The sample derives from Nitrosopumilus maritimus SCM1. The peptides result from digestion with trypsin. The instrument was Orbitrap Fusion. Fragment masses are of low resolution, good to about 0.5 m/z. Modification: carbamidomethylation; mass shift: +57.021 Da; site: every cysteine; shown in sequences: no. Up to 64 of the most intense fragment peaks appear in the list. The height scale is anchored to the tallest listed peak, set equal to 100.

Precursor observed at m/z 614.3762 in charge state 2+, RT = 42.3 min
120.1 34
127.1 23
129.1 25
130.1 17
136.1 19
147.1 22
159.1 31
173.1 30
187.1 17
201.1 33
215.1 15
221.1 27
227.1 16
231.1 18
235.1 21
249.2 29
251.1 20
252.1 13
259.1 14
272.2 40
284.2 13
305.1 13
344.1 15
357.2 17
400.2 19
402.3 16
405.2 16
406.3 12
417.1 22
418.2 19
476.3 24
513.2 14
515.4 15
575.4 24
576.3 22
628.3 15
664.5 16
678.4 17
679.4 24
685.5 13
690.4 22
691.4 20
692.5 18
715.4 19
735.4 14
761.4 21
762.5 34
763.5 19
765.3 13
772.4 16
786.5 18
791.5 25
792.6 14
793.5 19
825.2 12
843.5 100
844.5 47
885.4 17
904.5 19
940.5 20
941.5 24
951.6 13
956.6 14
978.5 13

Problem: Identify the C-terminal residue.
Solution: Arginine (R)

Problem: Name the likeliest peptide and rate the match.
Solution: TGLIGASILGLGR
Chance of being right: 99%

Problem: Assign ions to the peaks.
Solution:
m/z 843.5: y9
m/z 844.5: y9 iso1
m/z 272.2: b3
m/z 159.1: b2
m/z 715.4: y7
m/z 786.5: y8
m/z 357.2: a4
m/z 402.3: y4
m/z 628.3: y6
m/z 515.4: y5
m/z 513.2: b6
m/z 956.6: y10
m/z 978.5: b11-H2O

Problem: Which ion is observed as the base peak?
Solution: The ion observed at m/z 843.5 is y9. It represents the last 9 residues (GASILGLGR), charge 1+.